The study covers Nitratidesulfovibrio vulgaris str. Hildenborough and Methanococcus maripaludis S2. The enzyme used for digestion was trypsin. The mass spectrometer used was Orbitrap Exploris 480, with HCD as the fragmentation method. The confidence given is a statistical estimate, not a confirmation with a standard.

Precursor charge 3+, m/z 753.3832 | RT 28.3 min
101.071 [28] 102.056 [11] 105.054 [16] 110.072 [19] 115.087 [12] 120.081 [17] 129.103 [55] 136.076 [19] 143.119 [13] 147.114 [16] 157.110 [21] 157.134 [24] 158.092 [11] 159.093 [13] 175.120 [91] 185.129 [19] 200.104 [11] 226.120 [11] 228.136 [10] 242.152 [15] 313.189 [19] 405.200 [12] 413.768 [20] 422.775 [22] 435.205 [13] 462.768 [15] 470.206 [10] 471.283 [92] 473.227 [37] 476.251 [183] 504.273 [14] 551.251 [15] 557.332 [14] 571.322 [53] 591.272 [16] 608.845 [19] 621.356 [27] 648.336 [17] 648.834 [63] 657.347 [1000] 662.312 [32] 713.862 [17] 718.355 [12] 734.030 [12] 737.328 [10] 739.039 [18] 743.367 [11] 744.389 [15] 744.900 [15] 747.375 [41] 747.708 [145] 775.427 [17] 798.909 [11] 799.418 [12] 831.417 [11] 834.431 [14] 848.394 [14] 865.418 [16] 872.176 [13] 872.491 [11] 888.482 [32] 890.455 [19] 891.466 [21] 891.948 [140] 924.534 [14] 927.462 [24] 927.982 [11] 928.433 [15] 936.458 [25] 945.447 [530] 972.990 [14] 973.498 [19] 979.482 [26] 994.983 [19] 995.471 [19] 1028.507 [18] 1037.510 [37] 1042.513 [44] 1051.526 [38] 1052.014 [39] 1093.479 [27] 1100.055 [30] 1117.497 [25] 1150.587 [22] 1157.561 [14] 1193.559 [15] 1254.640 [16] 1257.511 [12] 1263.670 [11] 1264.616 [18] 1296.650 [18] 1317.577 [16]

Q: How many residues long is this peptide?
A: A total of 20 residues.

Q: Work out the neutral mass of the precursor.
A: By the relation M = (m/z − 1.00728) × 3, M is 2257.128 Da.

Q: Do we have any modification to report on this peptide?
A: No, none to report.

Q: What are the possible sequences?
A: RISLSLRDAEGDPWADATER (prob. 0.99)

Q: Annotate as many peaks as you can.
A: y1 +R at 175.120 | y4 +ATE at 476.251 | y5 +D at 591.272 | y6 +A at 662.312 | y7 +W at 848.394 | y8 +P at 945.447 | y8++ at 473.227 | y10 +GD at 1117.497 | y12 +AE at 1317.577 | y18++ at 994.983 | y19++ +I at 1051.526 | b7++ at 413.768 | b8++ +D at 471.283 | b10++ +AE at 571.322 | b12++ +GD at 657.347 | b14++ +PW at 798.909 | b15++ +A at 834.431 | b16++ +D at 891.948 | b17++ +A at 927.462 | b19++ +TE at 1042.513 | y1-H2O at 157.110 | y1-NH3 at 158.092 | b8-NH3 at 924.534 | b8-NH3++ at 462.768 | b12-NH3 at 1296.650 | b12-H2O++ at 648.336 | b12-NH3++ at 648.834 | prec-H2O+++ at 747.375 | prec-NH3+++ at 747.708 | internal DPWA at 470.206 | immonium E at 102.056 | immonium W at 159.093
Likely also present: LAQVALHYGANDLDGTIVEEK [z=3] - y1 at 147.114 | b2 at 185.129 | b3 at 313.189 | y3 at 405.200 | y7 at 775.427 | y8 at 890.455